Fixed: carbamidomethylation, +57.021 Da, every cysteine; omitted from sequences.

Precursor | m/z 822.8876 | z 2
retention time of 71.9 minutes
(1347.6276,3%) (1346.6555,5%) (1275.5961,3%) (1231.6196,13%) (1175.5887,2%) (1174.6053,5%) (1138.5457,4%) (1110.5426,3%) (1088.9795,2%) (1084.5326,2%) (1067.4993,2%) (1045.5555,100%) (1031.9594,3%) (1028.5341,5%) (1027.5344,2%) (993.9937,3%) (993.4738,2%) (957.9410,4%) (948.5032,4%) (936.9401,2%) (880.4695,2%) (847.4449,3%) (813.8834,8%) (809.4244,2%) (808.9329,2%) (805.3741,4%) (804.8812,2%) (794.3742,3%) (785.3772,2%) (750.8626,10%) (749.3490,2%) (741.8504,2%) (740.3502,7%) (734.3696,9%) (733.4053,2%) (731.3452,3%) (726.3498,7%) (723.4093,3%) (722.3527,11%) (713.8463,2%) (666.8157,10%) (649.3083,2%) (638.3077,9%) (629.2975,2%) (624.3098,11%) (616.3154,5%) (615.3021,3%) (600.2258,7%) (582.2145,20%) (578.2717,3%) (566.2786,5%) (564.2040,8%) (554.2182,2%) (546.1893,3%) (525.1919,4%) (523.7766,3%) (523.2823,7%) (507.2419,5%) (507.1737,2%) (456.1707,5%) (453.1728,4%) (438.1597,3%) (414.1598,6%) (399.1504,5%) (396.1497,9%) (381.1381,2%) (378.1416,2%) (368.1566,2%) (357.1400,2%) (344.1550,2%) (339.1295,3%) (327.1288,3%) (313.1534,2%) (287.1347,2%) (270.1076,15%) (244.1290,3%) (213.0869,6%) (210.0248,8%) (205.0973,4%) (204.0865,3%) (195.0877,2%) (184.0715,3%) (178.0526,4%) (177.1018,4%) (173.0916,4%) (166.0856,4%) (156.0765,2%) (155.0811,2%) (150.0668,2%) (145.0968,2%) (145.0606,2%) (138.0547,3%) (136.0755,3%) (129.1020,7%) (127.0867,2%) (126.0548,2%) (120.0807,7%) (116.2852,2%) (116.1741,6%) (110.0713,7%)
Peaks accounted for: y1 +F (166.0856); y2 +F (313.1534); y5 +AHG (578.2717); y6 +R (734.3696); y7 +I (847.4449); y8 +T (948.5032); y9 +P (1045.5555); y9^2 (523.2823); y10 +E (1174.6053); y11 +G (1231.6196); y11^2 (616.3154); y12 +D (1346.6555); y13^2 +P (722.3527); y14^2 +G (750.8626); y15^2 +S (794.3742); b2 +GS (145.0606); b5 +GPD (414.1598); b7 +GE (600.2258); b11 (1067.4993); b12 +A (1138.5457); b13 +H (1275.5961); b13^2 (638.3077); b14^2 +G (666.8157); b15^2 +F (740.3502); y9-H2O (1027.5344); y9-NH3 (1028.5341); y13-NH3^2 (713.8463); y14-H2O^2 (741.8504); y15-H2O^2 (785.3772); b3-H2O (184.0715); b5-H2O (396.1497); b6-H2O (453.1728); b7-H2O (582.2145); b13-H2O^2 (629.2975); b15-H2O^2 (731.3452); precursor-H2O^2 (813.8834); int. GP-CO (127.0867); int. GP (155.0811); int. GF-CO (177.1018); int. HG (195.0877); int. GF (205.0973); int. PD (213.0869); int. GPD (270.1076); int. GPDG (327.1288); int. SGPD (357.1400); int. PDGE (399.1504); immonium H (110.0713); immonium F (120.0807)
Putative peptide: GSGPDGEPTIRAHGFF (prob. 0.99)
Modified residues: none | Monoisotopic mass: 1643.7692 Da | Precursor error: -5.2 ppm | Explained intensity: 68% | Bond coverage: 15 of 15 | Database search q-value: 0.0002 | Neutral mass: 1643.761 Da | Residues the ladder does not order: none

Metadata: The biological material was derived from Homo sapiens. Sarkosyl-insoluble filaments, HFIP disassembly, urea, reduction/alkylation, chymotrypsin digestion, STAGE-tip fractionation (5-60% MeCN), nanoLC C18, Q Exactive Plus, DDA top15. Conditions of this sample: material: prefrontal cortex, sarkosyl-insoluble filament extract; clinical group: FTLD-TDP type C; extract: sarkosyl-insoluble, chymotrypsin digest; fraction: 4. Protein cleavage by chymotrypsin. Mass spectrometer Q Exactive Plus, fragmentation HCD.